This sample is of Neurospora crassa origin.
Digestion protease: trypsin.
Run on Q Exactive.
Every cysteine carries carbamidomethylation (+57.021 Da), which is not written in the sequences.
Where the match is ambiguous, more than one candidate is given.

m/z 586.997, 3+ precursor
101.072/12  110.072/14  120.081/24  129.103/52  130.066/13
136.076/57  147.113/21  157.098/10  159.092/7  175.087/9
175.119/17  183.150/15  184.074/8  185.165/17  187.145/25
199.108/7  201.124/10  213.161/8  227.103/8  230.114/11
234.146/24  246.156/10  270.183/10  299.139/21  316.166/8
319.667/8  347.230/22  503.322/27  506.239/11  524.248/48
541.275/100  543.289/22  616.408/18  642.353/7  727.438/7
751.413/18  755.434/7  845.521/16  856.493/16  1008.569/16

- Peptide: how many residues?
  16 amino acid residues.

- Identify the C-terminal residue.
  It is lysine (K).

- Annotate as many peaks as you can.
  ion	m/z
y1	147.11
y2	234.15
y3	347.23
y5	503.32
y6	616.41
y8	845.52
y9	1008.57
b5	541.28
b6(2+)	319.67
b7	751.41
y1-H2O	129.10
y7-NH3	727.44
b5-NH3	524.25
int(GV)	157.10
int(VL-CO)	185.17
int(LS)	201.12
int(VL)	213.16
int(TQ)	230.11
int(LGV)	270.18
int(NPS)	299.14
Imm-Q	101.07
Imm-Y	136.08

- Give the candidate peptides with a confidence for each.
  KNPSNPLYTQLGVLSK
Est. probability: 99%
Other candidates: none found

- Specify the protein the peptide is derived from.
  Ribosome biogenesis protein nsa2 (rbg-52, Q7SGE1), residues 202 to 217.